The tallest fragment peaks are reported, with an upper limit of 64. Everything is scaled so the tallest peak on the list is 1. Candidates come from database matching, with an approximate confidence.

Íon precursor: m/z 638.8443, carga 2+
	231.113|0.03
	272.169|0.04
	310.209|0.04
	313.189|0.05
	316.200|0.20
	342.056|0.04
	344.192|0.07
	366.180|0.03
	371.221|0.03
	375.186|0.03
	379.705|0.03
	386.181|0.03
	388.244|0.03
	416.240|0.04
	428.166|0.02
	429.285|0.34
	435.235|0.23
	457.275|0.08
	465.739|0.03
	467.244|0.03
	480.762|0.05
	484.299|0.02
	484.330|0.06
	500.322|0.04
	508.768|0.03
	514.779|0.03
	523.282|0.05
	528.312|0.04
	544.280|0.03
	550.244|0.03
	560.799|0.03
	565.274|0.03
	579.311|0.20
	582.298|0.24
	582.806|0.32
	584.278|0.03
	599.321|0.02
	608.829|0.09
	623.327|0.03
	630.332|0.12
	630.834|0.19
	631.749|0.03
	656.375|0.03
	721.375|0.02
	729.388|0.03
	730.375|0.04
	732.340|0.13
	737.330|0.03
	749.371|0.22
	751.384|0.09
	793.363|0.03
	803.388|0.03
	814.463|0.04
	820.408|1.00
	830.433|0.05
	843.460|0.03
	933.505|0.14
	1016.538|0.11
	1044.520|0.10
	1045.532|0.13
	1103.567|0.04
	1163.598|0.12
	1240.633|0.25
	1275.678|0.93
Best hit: IFT[Dehydrated]IAQWYPR 0.90
PTMs: dehydration on T3
Formula: C64H89N15O13
Error: -1.9 ppm
Intensity explained: 50%
Backbone bonds with an ion: 8 of 9
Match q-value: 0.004
Order taken from the database: P9-R10
Peak assignments:
231.11	int FT[Dehydrated]
272.17	y2
313.19	int IAQ
316.20	a3
344.19	b3
375.19	y5++
386.18	int AQW
429.29	a4
435.24	y3
457.28	b4
467.24	y7++
500.32	a5
508.77	y8++
528.31	b5
582.30	y9++
630.33	precursor-NH3++
656.38	b6
732.34	y5-NH3
749.37	y5
803.39	y6-NH3
820.41	y6
933.51	y7
1016.54	y8
1163.60	y9

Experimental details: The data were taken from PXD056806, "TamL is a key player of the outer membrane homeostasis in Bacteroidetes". Taxon: Flavobacterium johnsoniae. Protease: trypsin. Recorded on timsTOF Pro.